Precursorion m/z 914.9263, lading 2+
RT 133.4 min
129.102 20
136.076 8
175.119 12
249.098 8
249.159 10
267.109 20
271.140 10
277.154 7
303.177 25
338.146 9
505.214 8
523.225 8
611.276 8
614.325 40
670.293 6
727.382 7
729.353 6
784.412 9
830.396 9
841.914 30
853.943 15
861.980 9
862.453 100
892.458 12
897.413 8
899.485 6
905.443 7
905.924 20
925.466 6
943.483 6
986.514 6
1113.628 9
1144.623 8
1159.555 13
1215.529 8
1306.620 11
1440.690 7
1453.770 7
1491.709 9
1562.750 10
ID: EHANAFSELTDPVDQR 0.99
Monoisotopic mass: 1827.8388 Da
Precursor mass error: -0.4 ppm
Residues the ladder does not order: E1-H2, N4-A5, S7-E8, P12-D14
Fragment annotation:
175.119: y1
249.098: b2-H2O
267.109: b2
303.177: y2
338.146: b3
505.214: b5-H2O
523.225: b5
614.325: y5
670.293: b6
729.353: y6
830.396: y7
905.924: p-H2O(2+)
925.466: y8-H2O
943.483: y8
1159.555: y10
1215.529: b11
1306.620: y11
1491.709: y13
1562.750: y14

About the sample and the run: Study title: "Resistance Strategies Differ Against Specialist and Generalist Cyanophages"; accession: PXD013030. Conditions of this sample: organism: Synechococcus; treatment: cyanophage infection. The proteins were cleaved with trypsin. Which instrument and fragmentation? Q Exactive and HCD.